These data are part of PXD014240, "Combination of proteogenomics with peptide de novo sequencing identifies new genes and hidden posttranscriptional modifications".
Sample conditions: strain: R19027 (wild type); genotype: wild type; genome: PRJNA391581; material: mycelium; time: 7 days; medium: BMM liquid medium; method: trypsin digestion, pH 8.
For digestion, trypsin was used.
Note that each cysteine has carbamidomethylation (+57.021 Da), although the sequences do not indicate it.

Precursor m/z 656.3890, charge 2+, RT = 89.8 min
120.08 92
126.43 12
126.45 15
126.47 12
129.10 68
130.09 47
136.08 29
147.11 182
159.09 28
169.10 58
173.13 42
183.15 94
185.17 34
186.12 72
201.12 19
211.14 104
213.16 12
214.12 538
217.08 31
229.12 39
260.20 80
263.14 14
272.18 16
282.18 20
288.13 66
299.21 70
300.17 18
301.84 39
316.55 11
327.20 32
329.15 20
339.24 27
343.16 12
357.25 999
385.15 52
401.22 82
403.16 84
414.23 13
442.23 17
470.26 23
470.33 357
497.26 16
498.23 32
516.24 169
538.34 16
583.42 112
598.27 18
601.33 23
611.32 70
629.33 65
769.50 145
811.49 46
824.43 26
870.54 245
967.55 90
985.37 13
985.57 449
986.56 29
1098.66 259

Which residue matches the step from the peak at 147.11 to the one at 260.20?
Gap of 113.09 observed, consistent with residue mass 113.08 for leucine or isoleucine (L/I).

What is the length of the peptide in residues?
It contains 12 residues.

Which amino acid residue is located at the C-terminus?
K = lysine.

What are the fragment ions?
y1 (147.11), y2 (260.20), y3 (357.25), y4 (470.33), y5 (583.42), y6 (769.50), y7 (870.54), y8 (985.57), y9 (1098.66), b3 (214.12), b4 (327.20), b5 (442.23), y1-H2O (129.10), y1-NH3 (130.09), y3-H2O (339.24), y8-H2O (967.55), b8-H2O (824.43), a3 (186.12), a4 (299.21), a5 (414.23), int. LP-CO (183.15), int. LD-CO (201.12), int. LP (211.14), int. DT (217.08), int. LD (229.12), int. WL-CO (272.18), int. TW (288.13), int. WL (300.17), int. DTW-H2O (385.15), int. TWL (401.22), int. DTW (403.16), int. LDTW (516.24), Imm-W (159.09)

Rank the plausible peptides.
GGVLDTWLLPLK (confident, 99%)

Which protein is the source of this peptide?
Carbonic anhydrase (cas1, C1L335), residues 117 to 128.

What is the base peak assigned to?
At m/z 357.25 the ion is y3, which denotes the last 3 residues (PLK), charge 1+.